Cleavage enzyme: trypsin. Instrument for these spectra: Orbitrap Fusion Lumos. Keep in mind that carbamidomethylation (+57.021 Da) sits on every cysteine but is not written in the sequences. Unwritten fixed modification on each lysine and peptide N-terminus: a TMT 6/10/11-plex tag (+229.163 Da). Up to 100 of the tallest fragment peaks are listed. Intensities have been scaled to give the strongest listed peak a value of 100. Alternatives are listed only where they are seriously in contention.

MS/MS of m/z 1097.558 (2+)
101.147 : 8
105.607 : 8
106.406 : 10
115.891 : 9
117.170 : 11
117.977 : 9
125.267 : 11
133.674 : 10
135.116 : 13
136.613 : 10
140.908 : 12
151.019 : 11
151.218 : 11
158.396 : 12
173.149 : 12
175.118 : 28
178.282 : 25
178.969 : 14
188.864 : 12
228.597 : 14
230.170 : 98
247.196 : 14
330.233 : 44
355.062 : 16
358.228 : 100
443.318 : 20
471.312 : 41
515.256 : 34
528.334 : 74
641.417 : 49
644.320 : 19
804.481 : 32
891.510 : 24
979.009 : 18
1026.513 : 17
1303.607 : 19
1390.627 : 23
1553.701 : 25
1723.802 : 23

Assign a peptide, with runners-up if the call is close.
QIGIYSPNGQQYTPQDR - firm

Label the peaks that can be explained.
175.12 y1 | 230.17 intact tag | 330.23 a1 | 358.23 b1 | 443.32 a2 | 471.31 b2 | 515.26 y4 | 528.33 b3 | 641.42 b4 | 804.48 b5 | 891.51 b6 | 1303.61 y11 | 1390.63 y12 | 1553.70 y13 | 1723.80 y15

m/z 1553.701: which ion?
m/z 1553.701 represents y13, namely the last 13 residues (YSPNGQQYTPQDR), charge 1+.

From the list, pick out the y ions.
y1, y4, y11, y12, y13 and y15.